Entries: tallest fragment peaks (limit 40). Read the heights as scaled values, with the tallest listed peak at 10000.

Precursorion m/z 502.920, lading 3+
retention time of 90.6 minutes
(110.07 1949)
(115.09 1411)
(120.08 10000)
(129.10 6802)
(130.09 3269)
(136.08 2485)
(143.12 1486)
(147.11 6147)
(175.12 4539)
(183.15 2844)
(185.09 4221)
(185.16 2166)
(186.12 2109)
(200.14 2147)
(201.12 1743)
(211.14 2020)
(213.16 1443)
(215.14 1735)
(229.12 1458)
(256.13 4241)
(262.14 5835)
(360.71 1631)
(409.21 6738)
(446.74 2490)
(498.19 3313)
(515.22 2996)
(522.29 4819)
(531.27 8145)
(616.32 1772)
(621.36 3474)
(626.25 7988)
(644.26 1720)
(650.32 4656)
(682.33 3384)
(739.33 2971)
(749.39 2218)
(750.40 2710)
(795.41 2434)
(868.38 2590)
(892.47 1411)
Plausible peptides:
#1 EDDRQLEVLFDK 0.99
Modifications: none; Formula: C65H103N17O24; Calculated monoisotopic mass: 1505.7362 Da; Matched intensity: 57%; Bond coverage: 7 of 11; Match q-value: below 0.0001; Organism: Sparus aurata; Precursor neutral mass: 1505.738 Da
Fragment matches:
| m/z | ion |
|---|---|
| 120.08 | imm(F) |
| 129.10 | y1-H2O |
| 130.09 | y1-NH3 |
| 147.11 | y1 |
| 185.16 | int VL-CO |
| 201.12 | int EV-CO |
| 213.16 | int VL |
| 229.12 | int EV |
| 262.14 | y2 |
| 409.21 | y3 |
| 498.19 | b4-H2O |
| 515.22 | int DDRQ |
| 522.29 | y4 |
| 621.36 | y5 |
| 626.25 | b5-H2O |
| 644.26 | b5 |
| 739.33 | b6-H2O |
| 750.40 | y6 |
| 868.38 | b7-H2O |

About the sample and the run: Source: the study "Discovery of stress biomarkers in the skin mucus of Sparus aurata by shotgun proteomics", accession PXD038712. The analysed material came from Sparus aurata. Experimental condition: material: skin mucus; treatment: hypoxia. Proteins were cut into peptides with trypsin. Analysis was carried out on Q Exactive.